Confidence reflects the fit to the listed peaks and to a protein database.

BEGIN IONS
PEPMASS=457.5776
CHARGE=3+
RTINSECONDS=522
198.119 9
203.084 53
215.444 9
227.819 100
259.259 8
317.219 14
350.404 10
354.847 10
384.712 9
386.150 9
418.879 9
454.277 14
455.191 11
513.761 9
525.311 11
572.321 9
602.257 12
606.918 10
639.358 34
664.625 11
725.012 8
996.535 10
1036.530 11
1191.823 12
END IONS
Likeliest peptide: NNKDFLNAHGLK [fairly high, 90%]
Molecular formula: C60H95N19O18 | Theoretical neutral mass: 1369.7102 Da | Error: +0.5 ppm | Matched intensity: 26% | Bond coverage: 4 of 11 | Neutral mass: 1369.711 Da | Stretches of unproven order: N1-L6, G10-K12
Fragment ions:
- y3, 317.219
- y4, 454.277
- b4-NH3, 455.191
- y5, 525.311
- b5-NH3, 602.257
- y6, 639.358
- y9-H2O, 996.535

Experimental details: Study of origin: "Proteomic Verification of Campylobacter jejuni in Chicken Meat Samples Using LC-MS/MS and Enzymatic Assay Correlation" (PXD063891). Organism(s): Campylobacter jejuni. Experimental condition: material: bacterial colonies isolated from retail chicken meat; medium: selective agar, microaerobic, 37 °C; extract: whole-cell lysate, in-gel trypsin digest. For digestion, trypsin was used. Instrument of acquisition: Orbitrap Exploris 240.